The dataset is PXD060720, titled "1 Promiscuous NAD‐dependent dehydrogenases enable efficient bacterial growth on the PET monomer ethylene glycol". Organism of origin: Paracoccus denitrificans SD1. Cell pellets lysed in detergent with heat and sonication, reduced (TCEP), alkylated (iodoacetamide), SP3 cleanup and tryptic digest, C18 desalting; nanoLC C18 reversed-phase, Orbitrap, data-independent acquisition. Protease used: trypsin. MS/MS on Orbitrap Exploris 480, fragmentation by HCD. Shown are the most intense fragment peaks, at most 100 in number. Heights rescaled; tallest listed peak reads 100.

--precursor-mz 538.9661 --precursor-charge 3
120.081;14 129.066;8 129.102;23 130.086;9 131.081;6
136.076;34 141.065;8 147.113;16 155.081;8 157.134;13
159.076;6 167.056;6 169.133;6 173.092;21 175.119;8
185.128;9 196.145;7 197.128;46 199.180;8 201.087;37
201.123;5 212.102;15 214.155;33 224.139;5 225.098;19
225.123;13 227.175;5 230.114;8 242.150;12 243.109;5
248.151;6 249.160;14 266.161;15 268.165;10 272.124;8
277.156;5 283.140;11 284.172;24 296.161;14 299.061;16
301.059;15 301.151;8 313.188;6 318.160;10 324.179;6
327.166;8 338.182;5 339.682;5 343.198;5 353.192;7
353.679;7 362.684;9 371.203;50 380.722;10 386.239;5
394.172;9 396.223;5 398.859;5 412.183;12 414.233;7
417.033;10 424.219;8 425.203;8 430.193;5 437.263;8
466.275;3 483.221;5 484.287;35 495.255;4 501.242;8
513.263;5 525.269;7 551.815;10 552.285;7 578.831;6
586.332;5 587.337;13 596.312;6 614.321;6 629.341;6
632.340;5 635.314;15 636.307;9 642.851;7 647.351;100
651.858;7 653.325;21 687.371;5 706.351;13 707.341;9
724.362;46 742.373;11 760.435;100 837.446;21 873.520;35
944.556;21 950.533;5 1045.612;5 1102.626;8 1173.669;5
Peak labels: {"y5": 647.351, "y6": 760.435, "y3": 371.203, "b8-H2O": 724.362, "int. AE": 201.087, "y4": 484.287, "y7": 873.520, "imm Y": 136.076, "a2": 214.155, "y2": 284.172, "y1-H2O": 129.102, "b9-H2O": 837.446, "y8": 944.556, "b7-H2O": 653.325, "int. TA": 173.092, "int. SH": 225.098, "y1": 147.113, "y2-H2O": 266.161, "int. AGT-H2O": 212.102, "b3-NH3": 296.161, "int. LY-CO": 249.160, "int. LA-CO": 157.134, "y11++": 587.337, "b2-NH3": 225.123, "b2": 242.150, "b8": 742.373, "y6++": 380.722, "y10++": 551.815, "y1-NH3": 130.086, "int. LA": 185.128, "int. GT-H2O": 141.065, "int. IL-CO": 199.180, "int. AG": 129.066, "int. YISH": 501.242, "int. TA-H2O": 155.081, "int. AEA": 272.124, "int. AGTA": 301.151, "b4-H2O": 424.219, "y7++": 437.263, "y10": 1102.626, "int. AGT": 230.114, "b4-NH3": 425.203, "y12-H2O++": 642.851, "y12++": 651.858, "y3-H2O": 353.192, "y5++": 324.179, "int. GT-CO": 131.081, "y5-H2O": 629.341, "int. GT": 159.076, "b3": 313.188, "int. ISH": 338.182, "int. LY": 277.156, "int. GTAI": 343.198, "b5": 513.263, "y9": 1045.612, "y11": 1173.669, "y13++": 687.371, "b10-H2O": 950.533, "b2-H2O": 224.139, "int. IS": 201.123, "int. IL": 227.175, "b5-H2O": 495.255, "y4-H2O": 466.275}
Peptide matches: {"QLAEAGTAILYISHK": 0.99}
Modified residues: none | Monoisotopic mass: 1613.8777 Da | Precursor mass error: -0.8 ppm | Explained intensity: 75% | Protein: Nucleoside ABC transporter ATP-binding protein (Pden_1763, A1B2W6) | Location: 181-195 | Precursor neutral mass: 1613.876 Da | Order taken from the database: Q1-L2